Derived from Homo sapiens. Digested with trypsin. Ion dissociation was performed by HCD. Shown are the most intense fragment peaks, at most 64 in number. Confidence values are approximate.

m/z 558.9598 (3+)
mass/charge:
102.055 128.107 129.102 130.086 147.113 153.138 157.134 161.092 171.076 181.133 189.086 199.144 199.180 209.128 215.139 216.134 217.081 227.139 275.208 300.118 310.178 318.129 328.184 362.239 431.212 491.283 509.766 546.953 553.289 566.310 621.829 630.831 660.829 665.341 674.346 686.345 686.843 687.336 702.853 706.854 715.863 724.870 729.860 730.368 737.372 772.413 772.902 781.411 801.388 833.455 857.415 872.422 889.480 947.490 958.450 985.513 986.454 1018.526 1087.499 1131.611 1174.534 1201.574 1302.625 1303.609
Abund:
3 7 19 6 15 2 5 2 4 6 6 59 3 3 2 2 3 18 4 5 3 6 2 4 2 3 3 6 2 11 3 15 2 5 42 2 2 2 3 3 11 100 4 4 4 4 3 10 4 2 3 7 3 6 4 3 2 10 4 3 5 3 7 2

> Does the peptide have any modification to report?
Affirmative: acetylation on the N-terminus.

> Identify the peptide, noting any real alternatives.
- [+42.0106]-ALTSELANARDESKK - 99%

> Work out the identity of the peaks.
102.055 -> imm(E), 129.102 -> y1-H2O, 130.086 -> y1-NH3, 147.113 -> y1, 161.092 -> internal TS-CO, 171.076 -> internal TS-H2O, 189.086 -> internal TS, 199.144 -> a2, 209.128 -> b2-H2O, 215.139 -> internal LT, 216.134 -> internal SK, 217.081 -> internal SE, 227.139 -> b2, 275.208 -> y2, 300.118 -> internal TSE-H2O, 310.178 -> b3-H2O, 318.129 -> internal TSE, 328.184 -> b3, 362.239 -> y3, 431.212 -> internal LTSE, 491.283 -> y4, 509.766 -> y9++, 553.289 -> precursor-NH3+++, 566.310 -> y10++, 621.829 -> y11-H2O++, 630.831 -> y11++, 665.341 -> y12-H2O++, 674.346 -> y12++, 715.863 -> y13-H2O++, 724.870 -> y13++, 772.413 -> y14-H2O++, 772.902 -> y14-NH3++, 781.411 -> y14++, 947.490 -> y8, 1018.526 -> y9, 1131.611 -> y10